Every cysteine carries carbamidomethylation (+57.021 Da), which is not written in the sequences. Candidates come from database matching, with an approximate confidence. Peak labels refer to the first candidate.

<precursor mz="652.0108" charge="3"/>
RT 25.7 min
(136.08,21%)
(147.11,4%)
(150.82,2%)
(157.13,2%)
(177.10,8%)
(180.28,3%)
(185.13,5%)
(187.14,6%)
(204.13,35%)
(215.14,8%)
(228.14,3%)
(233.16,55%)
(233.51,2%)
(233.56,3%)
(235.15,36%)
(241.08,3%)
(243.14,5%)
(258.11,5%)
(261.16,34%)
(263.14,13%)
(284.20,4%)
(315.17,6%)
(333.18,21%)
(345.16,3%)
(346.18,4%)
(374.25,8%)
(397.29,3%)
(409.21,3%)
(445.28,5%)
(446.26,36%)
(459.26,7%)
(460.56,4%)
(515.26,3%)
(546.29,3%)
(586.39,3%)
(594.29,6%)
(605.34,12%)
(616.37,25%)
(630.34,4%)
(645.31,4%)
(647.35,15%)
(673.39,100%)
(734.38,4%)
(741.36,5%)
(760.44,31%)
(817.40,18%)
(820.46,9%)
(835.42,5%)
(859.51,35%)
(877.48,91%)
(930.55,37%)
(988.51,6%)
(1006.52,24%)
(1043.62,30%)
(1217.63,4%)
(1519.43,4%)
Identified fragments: 147.11 -> y1+, 204.13 -> y2+, 333.18 -> y3+, 446.26 -> y4+, 616.37 -> y6+, 673.39 -> y7+, 820.46 -> y8+, 877.48 -> y9+, 1006.52 -> y10+, 263.14 -> b2+, 605.34 -> b5+, 835.42 -> b7+, 315.17 -> y3-H2O+, 988.51 -> y10-H2O+, 346.18 -> b3-H2O+, 459.26 -> b4-H2O+, 817.40 -> b7-H2O+, 235.15 -> a2+, 187.14 -> int. TL-CO, 215.14 -> int. TL, 228.14 -> int. GGI, 243.14 -> int. LE, 258.11 -> int. QE, 284.20 -> int. GIL, 136.08 -> imm(Y)
ID: YVTLQETLEGFGGILEGK (very high, 99%)
Formula: C89H140N20O29 | Calculated monoisotopic mass: 1953.0095 Da | Mass error: +0.5 ppm | Bonds covered: 12 of 17 | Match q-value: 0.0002 | From protein: ATP synthase subunit beta (atpD, P55988) | Location: 424-441 | Organism: Helicobacter pylori | Neutral mass: 1953.011 Da

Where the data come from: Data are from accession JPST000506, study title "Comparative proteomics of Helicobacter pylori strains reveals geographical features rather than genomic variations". Conditions of this sample: organism: Helicobacter pylori. Cleaved with trypsin.